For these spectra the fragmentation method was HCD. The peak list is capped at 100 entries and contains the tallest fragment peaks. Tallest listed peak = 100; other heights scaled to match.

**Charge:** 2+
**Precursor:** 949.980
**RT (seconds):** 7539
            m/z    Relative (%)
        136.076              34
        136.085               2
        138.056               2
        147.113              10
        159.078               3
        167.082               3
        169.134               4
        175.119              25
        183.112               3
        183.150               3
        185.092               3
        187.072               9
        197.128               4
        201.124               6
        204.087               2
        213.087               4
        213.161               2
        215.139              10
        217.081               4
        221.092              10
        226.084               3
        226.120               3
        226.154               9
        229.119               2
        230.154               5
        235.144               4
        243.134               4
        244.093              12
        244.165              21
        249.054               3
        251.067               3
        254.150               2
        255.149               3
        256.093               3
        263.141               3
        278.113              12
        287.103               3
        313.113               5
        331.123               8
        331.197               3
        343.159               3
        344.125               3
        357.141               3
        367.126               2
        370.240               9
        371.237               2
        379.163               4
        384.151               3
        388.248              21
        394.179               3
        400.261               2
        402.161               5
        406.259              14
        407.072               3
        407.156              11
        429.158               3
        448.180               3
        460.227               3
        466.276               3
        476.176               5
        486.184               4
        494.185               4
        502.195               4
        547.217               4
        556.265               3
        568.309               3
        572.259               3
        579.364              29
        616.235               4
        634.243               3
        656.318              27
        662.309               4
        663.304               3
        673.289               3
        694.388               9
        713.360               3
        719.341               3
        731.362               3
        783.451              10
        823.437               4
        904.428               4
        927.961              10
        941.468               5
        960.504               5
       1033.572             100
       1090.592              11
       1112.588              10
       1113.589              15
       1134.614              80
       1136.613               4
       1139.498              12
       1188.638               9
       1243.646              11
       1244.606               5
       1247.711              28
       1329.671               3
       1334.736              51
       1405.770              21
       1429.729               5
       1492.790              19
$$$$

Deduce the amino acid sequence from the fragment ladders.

For the precursor at m/z 949.980 in charge state 2+, the neutral mass is 1897.945 Da.

y ions in order from the C-terminus, measured from water plus a proton (19.018):
y1 175.119: +156.101 = R
y3 466.276: +291.157 = a gap that could be K + Y
y4 579.364: +113.088 = L/I
y5 694.388: +115.024 = D
y6 823.437: +129.049 = E
y8 1033.572: +210.135 = a gap that could be L/I + P
y9 1134.614: +101.042 = T
y10 1247.711: +113.097 = L/I
y11 1334.736: +87.025 = S
y12 1405.770: +71.034 = A
y13 1492.790: +87.020 = S
Last y ion to whole peptide (MH+): 406.16 = an unresolved gap

b series (read from the N-terminus; start 1.007, a proton):
b2 221.092: +220.085 = a gap that could be G + Y
b3 278.113: +57.021 = G
b4 407.156: +129.043 = E
b5 494.185: +87.029 = S

Result: {220.085}GESASLT{210.135}EDL{291.157}R, incomplete where a mass is shown. Read L as L or I.

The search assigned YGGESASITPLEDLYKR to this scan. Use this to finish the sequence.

Gap 220.085 -> YG (220.085)
Gap 210.135 -> PL (210.137)
Gap 291.157 -> YK (291.158)
Whole peptide: calculated 1897.942 Da, measured 1897.945.

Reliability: 99%
Ion assignments:
  1033.572 y8
  1134.614 y9
  1334.736 y11
  136.076 imm Y
  579.364 y4
  1247.711 y10
  175.119 y1
  1405.770 y12
  1492.790 y13
  278.113 b3
  244.093 int GGE
  407.156 b4
  215.139 int IT
  221.092 b2
  694.388 y5
  187.072 int GE
  331.123 int GGES
  201.124 int SI
  476.176 b5-H2O
  941.468 prec-NH3++
  823.437 y6
  379.163 a4
  217.081 int ES
  243.134 int LE
  494.185 b5
  547.217 b6-H2O
  197.128 int IT-H2O
  634.243 b7-H2O
  731.362 int PLEDLY
  183.112 int SI-H2O
  466.276 y3
  226.084 int GGE-H2O
  159.078 int SA
  229.119 int DL